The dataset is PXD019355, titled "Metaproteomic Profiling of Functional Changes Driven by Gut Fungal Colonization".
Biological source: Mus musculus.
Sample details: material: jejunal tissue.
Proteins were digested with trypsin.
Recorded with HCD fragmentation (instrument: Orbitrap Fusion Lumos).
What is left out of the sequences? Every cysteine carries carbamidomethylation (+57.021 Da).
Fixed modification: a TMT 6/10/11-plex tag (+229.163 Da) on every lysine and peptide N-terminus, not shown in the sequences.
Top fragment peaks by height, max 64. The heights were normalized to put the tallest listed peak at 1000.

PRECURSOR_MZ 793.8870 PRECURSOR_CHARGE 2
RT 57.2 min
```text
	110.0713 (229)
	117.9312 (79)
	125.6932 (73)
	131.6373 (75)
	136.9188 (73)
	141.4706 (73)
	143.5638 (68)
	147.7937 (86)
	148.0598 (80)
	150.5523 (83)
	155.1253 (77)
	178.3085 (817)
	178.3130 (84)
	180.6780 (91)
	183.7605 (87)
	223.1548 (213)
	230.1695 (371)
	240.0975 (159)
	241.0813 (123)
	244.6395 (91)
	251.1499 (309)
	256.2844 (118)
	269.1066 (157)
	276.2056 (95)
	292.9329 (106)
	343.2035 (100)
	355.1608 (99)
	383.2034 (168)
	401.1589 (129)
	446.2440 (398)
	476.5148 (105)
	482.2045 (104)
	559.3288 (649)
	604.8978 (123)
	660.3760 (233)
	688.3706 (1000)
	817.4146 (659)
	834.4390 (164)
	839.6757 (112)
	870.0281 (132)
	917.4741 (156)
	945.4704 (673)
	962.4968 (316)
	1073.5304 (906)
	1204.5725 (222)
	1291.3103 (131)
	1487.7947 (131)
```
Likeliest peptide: SELEEQQMHLN
Match probability: 99%
Lower-ranked matches: nothing close
Modified residues: only the fixed ones; Formula: C63[13C]4H108N17[15N]O24S; Protein match: Cytoplasmic dynein 1 heavy chain 1 (Dync1h1, Q9JHU4); Position in protein: 3190-3200; Protein's organism: Mus musculus; Observed mass: 1585.759 Da
Fragment assignments: 688.3706 (b4), 1073.5304 (b7), 945.4704 (b6), 817.4146 (b5), 559.3288 (b3), 446.2440 (b2), 230.1695 (cleaved tag), 251.1499 (int. HL), 660.3760 (a4), 110.0713 (immonium H), 1204.5725 (b8), 223.1548 (int. HL-CO), 383.2034 (y3), 269.1066 (int. MH), 917.4741 (a6)